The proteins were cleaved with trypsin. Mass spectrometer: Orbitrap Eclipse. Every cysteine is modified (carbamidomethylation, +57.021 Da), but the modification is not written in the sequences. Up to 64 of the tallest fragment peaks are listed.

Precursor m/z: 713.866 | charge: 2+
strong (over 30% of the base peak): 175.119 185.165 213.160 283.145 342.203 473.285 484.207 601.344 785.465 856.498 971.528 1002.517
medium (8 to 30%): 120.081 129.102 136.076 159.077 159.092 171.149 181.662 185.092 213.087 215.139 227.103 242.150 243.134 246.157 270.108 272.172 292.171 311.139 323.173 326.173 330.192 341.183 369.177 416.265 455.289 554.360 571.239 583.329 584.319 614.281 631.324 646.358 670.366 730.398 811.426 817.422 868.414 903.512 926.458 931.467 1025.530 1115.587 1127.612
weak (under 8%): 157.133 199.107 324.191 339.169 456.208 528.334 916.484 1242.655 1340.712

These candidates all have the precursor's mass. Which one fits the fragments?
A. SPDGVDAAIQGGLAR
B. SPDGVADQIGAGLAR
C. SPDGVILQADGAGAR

Chosen: A (SPDGVDAAIQGGLAR). Matching b and y ions: 13 for A, 9 for B and 7 for C.

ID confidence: 0.99
Identified fragments: 175.119 [y1]; 185.092 [b2]; 242.150 [internal-GLA]; 246.157 [y2]; 270.108 [internal-PDG]; 369.177 [internal-PDGV]; 416.265 [y4]; 456.208 [b5]; 473.285 [y5]; 484.207 [internal-PDGVD]; 571.239 [b6]; 584.319 [y6-NH3]; 601.344 [y6]; 785.465 [y8]; 856.498 [y9]; 971.528 [y10]; 1127.612 [y12]; 1242.655 [y13]